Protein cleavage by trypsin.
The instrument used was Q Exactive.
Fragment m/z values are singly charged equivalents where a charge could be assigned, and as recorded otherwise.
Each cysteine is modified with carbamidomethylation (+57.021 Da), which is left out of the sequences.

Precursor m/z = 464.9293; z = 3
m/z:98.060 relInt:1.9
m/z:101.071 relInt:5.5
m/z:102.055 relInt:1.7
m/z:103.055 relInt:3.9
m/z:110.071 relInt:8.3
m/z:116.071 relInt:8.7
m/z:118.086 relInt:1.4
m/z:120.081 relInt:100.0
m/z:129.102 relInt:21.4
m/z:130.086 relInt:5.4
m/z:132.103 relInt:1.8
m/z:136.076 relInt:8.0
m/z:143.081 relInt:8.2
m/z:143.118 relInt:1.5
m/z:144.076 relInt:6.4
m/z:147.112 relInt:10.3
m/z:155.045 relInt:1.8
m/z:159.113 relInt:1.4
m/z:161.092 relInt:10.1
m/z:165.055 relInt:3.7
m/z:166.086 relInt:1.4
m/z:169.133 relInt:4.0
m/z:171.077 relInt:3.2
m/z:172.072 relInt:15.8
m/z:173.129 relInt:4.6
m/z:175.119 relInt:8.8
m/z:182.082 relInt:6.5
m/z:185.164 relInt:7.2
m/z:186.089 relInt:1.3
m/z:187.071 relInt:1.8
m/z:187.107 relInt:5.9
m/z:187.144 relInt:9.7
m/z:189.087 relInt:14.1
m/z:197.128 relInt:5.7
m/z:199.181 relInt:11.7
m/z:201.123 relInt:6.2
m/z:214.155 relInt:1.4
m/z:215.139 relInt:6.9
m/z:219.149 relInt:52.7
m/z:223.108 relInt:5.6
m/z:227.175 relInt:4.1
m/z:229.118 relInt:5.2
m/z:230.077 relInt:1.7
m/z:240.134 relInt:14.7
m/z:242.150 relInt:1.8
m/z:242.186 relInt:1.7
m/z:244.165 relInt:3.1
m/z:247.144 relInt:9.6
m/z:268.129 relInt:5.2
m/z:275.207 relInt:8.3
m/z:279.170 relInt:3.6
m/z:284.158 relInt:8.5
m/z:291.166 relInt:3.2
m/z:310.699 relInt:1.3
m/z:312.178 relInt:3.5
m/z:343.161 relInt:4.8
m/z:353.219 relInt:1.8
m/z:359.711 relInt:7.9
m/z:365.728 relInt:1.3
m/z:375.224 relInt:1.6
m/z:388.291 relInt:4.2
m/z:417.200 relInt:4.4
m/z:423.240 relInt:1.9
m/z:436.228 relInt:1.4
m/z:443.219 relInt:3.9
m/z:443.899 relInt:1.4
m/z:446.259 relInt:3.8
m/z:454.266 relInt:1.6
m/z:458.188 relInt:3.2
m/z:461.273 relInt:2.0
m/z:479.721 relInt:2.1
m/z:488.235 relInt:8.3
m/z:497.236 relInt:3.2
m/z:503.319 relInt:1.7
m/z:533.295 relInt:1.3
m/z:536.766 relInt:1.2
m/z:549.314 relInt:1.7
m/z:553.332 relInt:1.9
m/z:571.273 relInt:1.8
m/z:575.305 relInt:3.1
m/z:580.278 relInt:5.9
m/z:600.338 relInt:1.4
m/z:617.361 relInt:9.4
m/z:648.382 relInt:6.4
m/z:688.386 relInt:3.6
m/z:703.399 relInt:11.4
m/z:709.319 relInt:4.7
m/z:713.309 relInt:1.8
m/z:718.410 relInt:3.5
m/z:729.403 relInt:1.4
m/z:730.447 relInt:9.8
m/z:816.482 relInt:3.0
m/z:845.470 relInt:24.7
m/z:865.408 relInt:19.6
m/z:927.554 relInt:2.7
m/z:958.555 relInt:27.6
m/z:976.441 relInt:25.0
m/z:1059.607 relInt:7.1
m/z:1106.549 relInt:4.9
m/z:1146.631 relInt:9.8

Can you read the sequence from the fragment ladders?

Precursor: m/z 464.9293; charge: 3+; neutral mass: 1391.766 Da.

y series, C-terminal residue first, counted from water plus a proton (19.018):
y1 147.112: +128.094 = K
y2 275.207: +128.095 = K
y3 388.291: +113.084 = L/I
y4 503.319: +115.028 = D
y5 617.361: +114.042 = N
y6 730.447: +113.086 = L/I
y7 845.470: +115.023 = D
y8 958.555: +113.085 = L/I
y9 1059.607: +101.052 = T
y10 1146.631: +87.024 = S
What remains between the final y ion and the whole peptide (MH+)? 246.14 = possibly F + V

Partial sequence: <246.14>STLDLNDLKK. L stands for leucine or isoleucine, which have the same mass.

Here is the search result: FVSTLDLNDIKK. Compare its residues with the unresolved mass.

FV accounts for the 246.14 gap (calc. 246.137).
The whole peptide comes to 1391.766 Da, against 1391.766 measured.

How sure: 99%
Annotated peaks:
y1	147.112
y2	275.207
y3	388.291
y4	503.319
y5	617.361
y6	730.447
y6 2+	365.728
y7	845.470
y7 2+	423.240
y8	958.555
y9	1059.607
y10	1146.631
b2	247.144
y1-H2O	129.102
y1-NH3	130.086
y5-NH3	600.338
a2	219.149
int. DLN	343.161
int. STLD	417.200
int. DLND	458.188
imm(F)	120.081